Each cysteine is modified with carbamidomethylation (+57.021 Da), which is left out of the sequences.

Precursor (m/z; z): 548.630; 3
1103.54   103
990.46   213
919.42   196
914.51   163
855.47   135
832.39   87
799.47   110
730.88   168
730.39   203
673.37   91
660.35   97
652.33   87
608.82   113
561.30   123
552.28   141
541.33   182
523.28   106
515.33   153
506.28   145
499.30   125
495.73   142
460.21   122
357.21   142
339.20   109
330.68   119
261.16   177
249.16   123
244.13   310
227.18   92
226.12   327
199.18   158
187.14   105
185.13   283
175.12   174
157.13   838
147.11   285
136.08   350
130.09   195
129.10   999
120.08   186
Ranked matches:
  AIDKLLASGDHYVNK [99%]
Modified residues: none
Calculated monoisotopic mass: 1642.8679 Da
Intensity explained: 72%
From protein: RRM domain-containing protein (100119193, A0A7M7H8J1)
Position in protein: 208-222
Neutral mass: 1642.868 Da
Order not fixed by the main ion series: A1-I2, D3-K4, G9-D10, Y12-V13
Annotation: 147.11 y1 +K, 261.16 y2 +N, 523.28 y4 +YV, 660.35 y5 +H, 330.68 y5(2+), 832.39 y7 +GD, 919.42 y8 +S, 460.21 y8(2+), 990.46 y9 +A, 495.73 y9(2+), 1103.54 y10 +L, 552.28 y10(2+), 608.82 y11(2+) +L, 730.39 y13(2+) +DK, 185.13 b2 +AI, 541.33 b5 +DKL, 561.30 b11(2+), 129.10 y1-H2O, 130.09 y1-NH3, 244.13 y2-NH3, 157.13 a2, 199.18 internal-LL-CO, 227.18 internal-LL, 357.21 internal-IDK, 136.08 immonium Y

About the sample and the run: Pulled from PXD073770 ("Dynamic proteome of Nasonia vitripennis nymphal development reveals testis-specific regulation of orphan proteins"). This sample is of Nasonia vitripennis origin. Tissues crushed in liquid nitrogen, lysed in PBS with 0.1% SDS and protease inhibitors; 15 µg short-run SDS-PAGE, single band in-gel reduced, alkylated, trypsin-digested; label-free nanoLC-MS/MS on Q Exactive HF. Proteins were proteolysed with trypsin. Data acquired on Q Exactive HF.